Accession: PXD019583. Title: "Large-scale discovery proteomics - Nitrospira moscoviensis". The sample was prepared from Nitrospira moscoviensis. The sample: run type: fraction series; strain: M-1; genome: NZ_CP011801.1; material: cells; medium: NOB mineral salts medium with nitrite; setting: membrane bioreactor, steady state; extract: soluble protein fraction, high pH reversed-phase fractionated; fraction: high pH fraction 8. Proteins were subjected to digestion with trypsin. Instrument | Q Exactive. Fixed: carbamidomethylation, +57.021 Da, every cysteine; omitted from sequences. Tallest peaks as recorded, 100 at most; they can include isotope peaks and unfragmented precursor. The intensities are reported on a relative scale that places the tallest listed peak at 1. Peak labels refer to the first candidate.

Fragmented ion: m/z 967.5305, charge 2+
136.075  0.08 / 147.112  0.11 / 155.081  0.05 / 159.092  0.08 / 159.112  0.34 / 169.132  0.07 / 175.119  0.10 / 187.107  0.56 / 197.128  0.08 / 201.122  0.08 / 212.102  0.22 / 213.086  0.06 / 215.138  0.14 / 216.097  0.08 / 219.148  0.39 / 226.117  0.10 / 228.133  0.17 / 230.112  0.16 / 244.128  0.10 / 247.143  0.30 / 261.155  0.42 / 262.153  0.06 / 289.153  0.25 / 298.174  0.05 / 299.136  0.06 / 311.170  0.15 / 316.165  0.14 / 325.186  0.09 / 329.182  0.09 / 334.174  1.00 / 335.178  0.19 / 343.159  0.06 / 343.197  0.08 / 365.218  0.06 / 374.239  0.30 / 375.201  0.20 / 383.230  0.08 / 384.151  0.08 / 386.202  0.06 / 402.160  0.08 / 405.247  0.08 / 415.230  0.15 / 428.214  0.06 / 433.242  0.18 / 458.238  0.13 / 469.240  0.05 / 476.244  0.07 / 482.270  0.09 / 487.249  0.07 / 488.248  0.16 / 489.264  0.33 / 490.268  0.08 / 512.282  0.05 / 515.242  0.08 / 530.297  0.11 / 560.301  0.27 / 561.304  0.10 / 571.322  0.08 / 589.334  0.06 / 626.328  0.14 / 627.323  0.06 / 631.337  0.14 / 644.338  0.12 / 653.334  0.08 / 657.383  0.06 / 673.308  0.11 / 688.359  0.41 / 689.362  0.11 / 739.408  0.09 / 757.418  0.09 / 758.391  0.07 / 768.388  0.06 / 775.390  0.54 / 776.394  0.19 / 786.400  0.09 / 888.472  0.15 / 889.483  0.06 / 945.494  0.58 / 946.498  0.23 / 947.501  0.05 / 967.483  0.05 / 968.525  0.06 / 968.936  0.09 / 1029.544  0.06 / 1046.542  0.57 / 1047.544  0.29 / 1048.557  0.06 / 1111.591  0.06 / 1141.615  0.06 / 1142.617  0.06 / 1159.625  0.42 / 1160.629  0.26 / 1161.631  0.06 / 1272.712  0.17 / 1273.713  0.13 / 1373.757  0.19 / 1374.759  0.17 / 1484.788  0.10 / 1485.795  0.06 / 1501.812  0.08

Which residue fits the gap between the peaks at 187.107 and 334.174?
It works out to 147.067, which fits phenylalanine (F) (residue mass 147.068).

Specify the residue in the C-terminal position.
Residue: lysine (K).

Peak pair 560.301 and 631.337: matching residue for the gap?
The match is alanine (A): gap 71.036, residue mass 71.037.

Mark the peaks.
b3 at 334.174 | y10 at 945.494 | y11 at 1046.542 | b2 at 187.107 | y8 at 775.390 | y12 at 1159.625 | y2 at 261.155 | y7 at 688.359 | internal VF-CO at 219.148 | a2 at 159.112 | y4 at 489.264 | internal VF at 247.143 | y3 at 374.239 | y11 isotope at 1047.544 | y5 at 560.301 | y12 isotope at 1160.629 | y10 isotope at 946.498 | internal QT-H2O at 212.102 | internal FVQ at 375.201 | y14 at 1373.757 | b3 isotope at 335.178 | y8 isotope at 776.394 | b4 at 433.242 | y14 isotope at 1374.759 | internal VQ at 228.133 | y13 at 1272.712 | internal QT at 230.112 | y9 at 888.472 | internal VQT-H2O at 311.170 | b4-H2O at 415.230 | b3-H2O at 316.165 | y6 at 631.337 | internal TL at 215.138 | y13 isotope at 1273.713 | b6-H2O at 644.338 | y7 isotope at 689.362 | y1 at 147.112 | y5 isotope at 561.304 | y2-NH3 at 244.128 | y15-NH3 at 1484.788 | b7-H2O at 757.418 | internal VQT at 329.182 | internal QTL-H2O at 325.186 | internal QTL at 343.197 | a4 at 405.247 | internal TL-H2O at 197.128 | internal LS at 201.122 | y15 at 1501.812 | internal SGA at 216.097 | y4 isotope at 490.268 | internal FVQT at 476.244 | y12 2nd isotope at 1161.631 | y15-NH3 isotope at 1485.795 | y12-H2O at 1141.615 | y9 isotope at 889.483 | internal DLN at 343.159 | y12-H2O isotope at 1142.617 | y10 2nd isotope at 947.501

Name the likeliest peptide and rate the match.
{"SVFVQTLLTGLSGAADLNK": 0.99}